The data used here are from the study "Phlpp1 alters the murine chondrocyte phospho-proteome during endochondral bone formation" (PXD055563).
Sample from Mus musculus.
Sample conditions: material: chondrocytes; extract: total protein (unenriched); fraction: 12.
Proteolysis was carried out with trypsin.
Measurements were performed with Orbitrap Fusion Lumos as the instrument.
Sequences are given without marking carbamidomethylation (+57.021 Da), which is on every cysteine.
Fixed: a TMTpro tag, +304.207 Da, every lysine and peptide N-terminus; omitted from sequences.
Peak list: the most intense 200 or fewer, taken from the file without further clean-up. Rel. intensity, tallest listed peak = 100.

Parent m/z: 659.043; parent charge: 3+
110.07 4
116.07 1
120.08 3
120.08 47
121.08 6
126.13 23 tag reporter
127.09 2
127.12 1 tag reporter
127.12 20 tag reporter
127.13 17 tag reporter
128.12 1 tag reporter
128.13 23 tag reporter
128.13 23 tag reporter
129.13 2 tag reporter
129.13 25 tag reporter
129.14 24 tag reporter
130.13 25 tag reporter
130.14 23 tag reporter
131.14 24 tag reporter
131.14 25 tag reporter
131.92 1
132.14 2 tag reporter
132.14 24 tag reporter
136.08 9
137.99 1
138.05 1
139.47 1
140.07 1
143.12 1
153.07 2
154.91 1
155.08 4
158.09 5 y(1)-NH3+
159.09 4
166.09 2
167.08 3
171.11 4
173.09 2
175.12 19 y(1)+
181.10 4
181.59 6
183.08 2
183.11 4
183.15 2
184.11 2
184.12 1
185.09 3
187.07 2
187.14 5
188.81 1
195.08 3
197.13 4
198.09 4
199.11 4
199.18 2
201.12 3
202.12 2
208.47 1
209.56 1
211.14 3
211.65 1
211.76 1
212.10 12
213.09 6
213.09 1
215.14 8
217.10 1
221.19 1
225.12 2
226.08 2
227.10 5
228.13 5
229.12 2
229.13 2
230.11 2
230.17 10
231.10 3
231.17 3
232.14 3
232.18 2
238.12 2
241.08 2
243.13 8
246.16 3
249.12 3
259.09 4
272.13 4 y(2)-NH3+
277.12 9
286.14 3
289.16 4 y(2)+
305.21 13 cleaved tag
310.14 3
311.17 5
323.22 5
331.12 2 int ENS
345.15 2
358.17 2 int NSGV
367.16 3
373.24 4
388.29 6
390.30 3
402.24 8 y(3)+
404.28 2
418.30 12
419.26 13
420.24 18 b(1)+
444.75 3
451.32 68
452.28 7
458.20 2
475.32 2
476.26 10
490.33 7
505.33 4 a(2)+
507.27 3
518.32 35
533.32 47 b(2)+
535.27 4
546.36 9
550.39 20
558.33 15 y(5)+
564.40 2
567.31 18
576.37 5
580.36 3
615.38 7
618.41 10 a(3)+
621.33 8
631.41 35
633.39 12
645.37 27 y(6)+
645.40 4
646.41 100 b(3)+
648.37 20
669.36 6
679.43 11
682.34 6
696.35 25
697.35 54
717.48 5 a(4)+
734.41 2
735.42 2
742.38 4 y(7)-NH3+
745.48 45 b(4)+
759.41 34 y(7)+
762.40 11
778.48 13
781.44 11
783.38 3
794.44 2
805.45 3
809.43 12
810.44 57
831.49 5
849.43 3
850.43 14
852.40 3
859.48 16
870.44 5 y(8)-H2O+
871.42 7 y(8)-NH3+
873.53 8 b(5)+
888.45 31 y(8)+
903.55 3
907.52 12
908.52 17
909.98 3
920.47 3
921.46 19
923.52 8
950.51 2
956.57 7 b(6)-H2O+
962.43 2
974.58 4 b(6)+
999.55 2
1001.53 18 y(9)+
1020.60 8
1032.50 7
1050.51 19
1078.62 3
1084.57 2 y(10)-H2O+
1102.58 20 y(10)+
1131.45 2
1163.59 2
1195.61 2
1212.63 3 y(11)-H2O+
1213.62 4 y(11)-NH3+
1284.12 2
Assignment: DLLVQTLENSGVLNR
Confidence in the match: 0.99
Modified residues: only the fixed ones
Monoisotopic mass: 1974.1070 Da
Explained intensity: 43%
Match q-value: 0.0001
Precursor neutral mass: 1974.107 Da